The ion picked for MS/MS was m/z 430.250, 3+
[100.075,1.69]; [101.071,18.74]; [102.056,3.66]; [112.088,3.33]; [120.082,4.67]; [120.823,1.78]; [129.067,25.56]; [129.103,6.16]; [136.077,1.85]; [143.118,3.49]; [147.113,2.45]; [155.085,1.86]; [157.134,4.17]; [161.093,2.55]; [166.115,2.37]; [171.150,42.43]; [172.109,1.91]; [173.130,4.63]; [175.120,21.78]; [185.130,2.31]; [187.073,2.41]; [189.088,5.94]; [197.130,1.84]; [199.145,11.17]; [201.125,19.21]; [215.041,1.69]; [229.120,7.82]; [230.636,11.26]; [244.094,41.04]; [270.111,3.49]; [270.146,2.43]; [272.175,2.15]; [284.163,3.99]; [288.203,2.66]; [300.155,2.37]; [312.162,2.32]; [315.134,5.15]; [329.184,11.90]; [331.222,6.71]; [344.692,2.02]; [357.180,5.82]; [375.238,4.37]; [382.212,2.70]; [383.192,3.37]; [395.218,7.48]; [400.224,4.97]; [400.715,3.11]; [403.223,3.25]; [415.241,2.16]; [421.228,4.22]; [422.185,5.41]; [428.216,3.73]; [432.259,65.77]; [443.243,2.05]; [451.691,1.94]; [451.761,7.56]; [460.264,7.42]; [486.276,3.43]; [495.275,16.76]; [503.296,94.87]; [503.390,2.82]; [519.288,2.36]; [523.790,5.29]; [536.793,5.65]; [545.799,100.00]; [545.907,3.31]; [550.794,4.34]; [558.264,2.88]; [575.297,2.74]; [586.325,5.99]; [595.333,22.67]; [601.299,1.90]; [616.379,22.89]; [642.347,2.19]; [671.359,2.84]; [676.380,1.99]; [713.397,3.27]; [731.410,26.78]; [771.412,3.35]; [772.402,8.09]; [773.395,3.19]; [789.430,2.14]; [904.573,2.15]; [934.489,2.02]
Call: VVTSITIDERR
Assignment confidence: secure
Mods: none | Calculated mass: 1287.7147 Da | Protein match: Uncharacterized protein, MTH1187 family (SAMN02745219_03178, A0A1M6LKZ8) | Location: 72-82 | Precursor neutral mass: 1287.728 Da | Order not shown by the fragments: none
Marked peaks: y(1) at 175.120; y(2) at 331.222; y(2)^2 at 166.115; y(3) at 460.264; y(3)^2 at 230.636; y(4) at 575.297; y(5)^2 at 344.692; y(6) at 789.430; y(6)^2 at 395.218; y(7)^2 at 451.761; y(8)^2 at 495.275; y(9)^2 at 545.799; y(10)^2 at 595.333; b(2) at 199.145; y(3)-17 at 443.243; y(4)-17 at 558.264; y(6)-18 at 771.412; y(6)-17 at 772.402; y(8)-18^2 at 486.276; y(9)-18^2 at 536.793; y(10)-18^2 at 586.325; a(2) at 171.150; int(TSIT) at 403.223; imm(E) at 102.056; imm(R-17) at 112.088

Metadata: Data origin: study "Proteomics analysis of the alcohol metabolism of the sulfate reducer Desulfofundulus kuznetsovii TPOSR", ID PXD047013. Sample: Desulfofundulus sp. TPOSR. Digestion: trypsin. For these measurements the instrument was Orbitrap Exploris 480 and fragmentation was done by HCD.